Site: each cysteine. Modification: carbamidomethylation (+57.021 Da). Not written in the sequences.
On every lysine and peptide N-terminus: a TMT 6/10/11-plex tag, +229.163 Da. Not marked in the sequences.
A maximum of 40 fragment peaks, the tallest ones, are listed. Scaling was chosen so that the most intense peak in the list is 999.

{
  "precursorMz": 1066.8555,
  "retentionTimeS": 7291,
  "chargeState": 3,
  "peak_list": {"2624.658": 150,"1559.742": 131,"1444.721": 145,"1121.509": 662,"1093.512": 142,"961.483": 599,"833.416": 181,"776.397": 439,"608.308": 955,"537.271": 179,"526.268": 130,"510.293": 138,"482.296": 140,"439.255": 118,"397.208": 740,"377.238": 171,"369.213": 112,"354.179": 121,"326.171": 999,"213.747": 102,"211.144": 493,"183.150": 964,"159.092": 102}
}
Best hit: FCAPAGQCPIIDPLWESDEGVPIDAIV (90%)
Formula: C141[13C]4H221N32[15N]O44S2
Bonds covered: 9 of 26
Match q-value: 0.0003
Species: Danio rerio
Neutral mass: 3197.545 Da
Cleavage: one end was not made by the enzyme
Residues the ladder does not order: P4-A5, P9-I11, P13-V27
Labelled peaks: 377.24 b1, 537.27 b2, 608.31 b3, 776.40 b5, 833.42 b6, 961.48 b7, 1121.51 b8, 1444.72 b11, 1559.74 b12, 1093.51 a8, 183.15 int(PI-CO), 211.14 int(PI), 326.17 int(IDP), 354.18 int(PAGQ), 397.21 int(PIDA), 439.26 int(PIID), 510.29 int(PIDAI), 526.27 int(PLWE), 159.09 W immonium

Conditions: The sample was prepared from Danio rerio. Zebrafish were exposed for 21 days to the aromatase inhibitor fadrozole at 0, 0.1, 1 and 10 µg/L in a fish short-term reproduction assay to link aromatase inhibition with reproductive effects. Liver and gonad proteomes of each sex were quantified by TMT-6plex, with the dose groups and replicates pooled into one multiplexed run per tissue. The sample: material: liver; time: 21 days exposure. Proteins were subjected to digestion with trypsin. MS/MS acquired on Q Exactive.